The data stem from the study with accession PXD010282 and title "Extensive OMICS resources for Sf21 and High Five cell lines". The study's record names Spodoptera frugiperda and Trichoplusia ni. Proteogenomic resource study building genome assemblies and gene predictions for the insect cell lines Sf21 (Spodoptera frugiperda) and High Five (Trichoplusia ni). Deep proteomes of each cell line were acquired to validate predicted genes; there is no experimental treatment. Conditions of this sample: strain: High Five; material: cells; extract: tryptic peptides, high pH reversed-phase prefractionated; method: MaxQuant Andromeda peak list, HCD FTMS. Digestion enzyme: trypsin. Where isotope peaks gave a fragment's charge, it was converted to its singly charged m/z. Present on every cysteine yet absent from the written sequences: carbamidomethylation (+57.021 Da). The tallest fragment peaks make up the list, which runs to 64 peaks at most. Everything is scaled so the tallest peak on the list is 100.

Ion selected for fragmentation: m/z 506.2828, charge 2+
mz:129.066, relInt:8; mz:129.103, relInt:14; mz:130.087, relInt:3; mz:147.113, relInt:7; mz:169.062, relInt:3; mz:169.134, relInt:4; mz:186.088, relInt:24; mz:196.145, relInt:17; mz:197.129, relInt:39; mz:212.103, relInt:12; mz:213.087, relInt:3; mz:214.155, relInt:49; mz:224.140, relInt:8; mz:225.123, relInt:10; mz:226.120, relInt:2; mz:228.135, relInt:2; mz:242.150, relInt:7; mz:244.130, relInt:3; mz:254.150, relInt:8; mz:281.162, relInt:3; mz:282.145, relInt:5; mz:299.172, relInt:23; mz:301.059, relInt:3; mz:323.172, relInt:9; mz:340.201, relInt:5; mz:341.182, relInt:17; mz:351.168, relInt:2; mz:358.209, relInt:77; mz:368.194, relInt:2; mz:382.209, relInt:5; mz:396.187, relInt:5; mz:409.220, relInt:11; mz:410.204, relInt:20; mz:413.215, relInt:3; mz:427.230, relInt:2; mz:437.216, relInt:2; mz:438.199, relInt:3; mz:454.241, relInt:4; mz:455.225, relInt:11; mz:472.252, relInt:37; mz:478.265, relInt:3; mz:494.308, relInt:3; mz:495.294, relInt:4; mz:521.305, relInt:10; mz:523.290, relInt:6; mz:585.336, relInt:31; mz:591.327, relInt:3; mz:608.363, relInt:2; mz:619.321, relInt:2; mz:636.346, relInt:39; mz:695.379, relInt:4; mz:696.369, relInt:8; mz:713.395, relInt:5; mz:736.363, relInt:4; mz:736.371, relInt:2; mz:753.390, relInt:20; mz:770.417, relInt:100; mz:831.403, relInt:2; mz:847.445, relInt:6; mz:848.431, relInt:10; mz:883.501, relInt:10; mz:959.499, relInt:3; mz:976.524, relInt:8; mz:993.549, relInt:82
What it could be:
#1 QIGQINPNK, probability 0.99
Mods: none
Calculated mass: 1010.5509 Da
Matched intensity: 71%
Bonds covered: 7 of 8
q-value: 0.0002
Source protein: 25S rRNA (Cytosine-C(5))-methyltransferase nop2 (LOC113505801, A0A7E5WUC3)
Taxon: Trichoplusia ni
Observed mass: 1010.551 Da
Residues whose order the peaks leave open: P7-N8
Annotation:
147.113	y1
358.209	y3
472.252	y4
585.336	y5
713.395	y6
770.417	y7
883.501	y8
242.150	b2
299.172	b3
427.230	b4
129.103	y1-H2O
130.087	y1-NH3
244.130	y2-NH3
340.201	y3-H2O
341.182	y3-NH3
454.241	y4-H2O
455.225	y4-NH3
696.369	y6-NH3
753.390	y7-NH3
224.140	b2-H2O
225.123	b2-NH3
281.162	b3-H2O
282.145	b3-NH3
409.220	b4-H2O
410.204	b4-NH3
523.290	b5-NH3
636.346	b6-H2O
847.445	b8-H2O
848.431	b8-NH3
214.155	a2
186.088	internal-GQ
212.103	internal-NP
228.135	internal-IN
413.215	internal-GQIN